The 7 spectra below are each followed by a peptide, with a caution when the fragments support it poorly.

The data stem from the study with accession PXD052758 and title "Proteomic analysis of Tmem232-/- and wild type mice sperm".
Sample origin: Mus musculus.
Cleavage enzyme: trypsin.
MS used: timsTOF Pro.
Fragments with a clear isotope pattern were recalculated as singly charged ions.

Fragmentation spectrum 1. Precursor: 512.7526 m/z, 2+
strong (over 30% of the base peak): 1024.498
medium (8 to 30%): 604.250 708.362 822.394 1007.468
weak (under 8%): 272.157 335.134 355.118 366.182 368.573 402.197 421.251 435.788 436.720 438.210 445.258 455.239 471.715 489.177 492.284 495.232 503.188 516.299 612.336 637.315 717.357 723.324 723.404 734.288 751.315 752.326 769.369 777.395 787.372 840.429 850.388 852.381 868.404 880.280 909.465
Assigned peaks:
421.251	y_3 +FVR
492.284	y_4 +A
708.362	y_6 +SE
868.404	y_7 +C[+57.0215]
604.250	b_5
751.315	b_6 +F
850.388	b_7 +V
734.288	b_6-NH3
723.324	a_6
822.394	a_7
1024.498	p
What it could be: {"RC[+57.0215]SEAFVR": "95%"}
PTMs: carbamidomethylation on C2
Theoretical neutral mass: 1023.4920 Da
Share of listed intensity explained: 64%
Observed mass: 1023.491 Da
Order taken from the database: S3-E4

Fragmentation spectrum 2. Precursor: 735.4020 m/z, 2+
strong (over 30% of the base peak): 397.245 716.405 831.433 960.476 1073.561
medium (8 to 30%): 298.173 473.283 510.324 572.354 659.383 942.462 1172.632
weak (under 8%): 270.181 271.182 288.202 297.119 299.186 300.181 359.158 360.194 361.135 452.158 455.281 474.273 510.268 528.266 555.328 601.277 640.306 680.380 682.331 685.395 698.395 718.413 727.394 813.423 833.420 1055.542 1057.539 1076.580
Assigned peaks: no ion series assigned
What it could be: no reliable match
Observed mass: 1468.789 Da

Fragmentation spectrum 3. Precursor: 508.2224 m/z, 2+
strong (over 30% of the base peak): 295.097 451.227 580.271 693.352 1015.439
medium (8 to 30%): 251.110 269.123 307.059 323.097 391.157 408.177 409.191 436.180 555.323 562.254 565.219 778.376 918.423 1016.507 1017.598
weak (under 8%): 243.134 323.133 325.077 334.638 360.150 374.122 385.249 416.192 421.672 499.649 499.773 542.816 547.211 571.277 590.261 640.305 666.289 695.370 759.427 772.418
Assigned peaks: no ion series assigned
What it could be: not identified
Observed mass: 1014.430 Da

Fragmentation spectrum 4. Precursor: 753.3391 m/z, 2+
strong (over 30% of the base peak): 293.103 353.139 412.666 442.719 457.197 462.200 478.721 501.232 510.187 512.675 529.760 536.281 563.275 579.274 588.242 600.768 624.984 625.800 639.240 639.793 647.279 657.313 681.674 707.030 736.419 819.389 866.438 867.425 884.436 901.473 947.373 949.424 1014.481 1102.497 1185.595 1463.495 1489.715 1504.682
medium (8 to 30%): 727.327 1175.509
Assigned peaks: no ion series assigned
What it could be: no peptide assigned
Observed mass: 1504.664 Da

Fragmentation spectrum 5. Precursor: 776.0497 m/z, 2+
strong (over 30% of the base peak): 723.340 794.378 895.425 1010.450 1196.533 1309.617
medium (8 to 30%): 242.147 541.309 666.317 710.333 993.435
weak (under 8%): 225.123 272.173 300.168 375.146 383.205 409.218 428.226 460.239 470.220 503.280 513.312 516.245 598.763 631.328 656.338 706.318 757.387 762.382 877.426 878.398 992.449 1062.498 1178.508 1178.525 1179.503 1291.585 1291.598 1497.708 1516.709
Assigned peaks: no ion series assigned
What it could be: unknown
Observed mass: 1550.085 Da

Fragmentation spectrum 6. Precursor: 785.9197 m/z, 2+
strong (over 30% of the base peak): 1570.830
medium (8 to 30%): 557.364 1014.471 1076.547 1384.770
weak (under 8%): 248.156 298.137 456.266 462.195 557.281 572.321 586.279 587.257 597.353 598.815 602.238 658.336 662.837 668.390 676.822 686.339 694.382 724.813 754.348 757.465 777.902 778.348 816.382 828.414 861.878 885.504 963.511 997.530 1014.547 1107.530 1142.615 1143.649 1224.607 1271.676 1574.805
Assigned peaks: no ion series assigned
What it could be: no peptide assigned
Observed mass: 1569.825 Da

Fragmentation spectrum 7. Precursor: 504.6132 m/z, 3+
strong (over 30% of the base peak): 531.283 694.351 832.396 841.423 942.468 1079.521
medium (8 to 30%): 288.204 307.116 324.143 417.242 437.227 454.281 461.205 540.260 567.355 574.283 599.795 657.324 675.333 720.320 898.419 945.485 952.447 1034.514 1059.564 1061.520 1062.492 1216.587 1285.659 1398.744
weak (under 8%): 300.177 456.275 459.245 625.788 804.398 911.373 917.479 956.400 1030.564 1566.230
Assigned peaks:
454.281	y_4
567.355	y_5 +L
1285.659	y_11
1398.744	y_12 +L
832.396	b_7
945.485	b_8 +I
804.398	a_7
917.479	a_8
What it could be: {"ILDRC[+57.0215]SSILLHGK": "50%"}
Observed mass: 1510.818 Da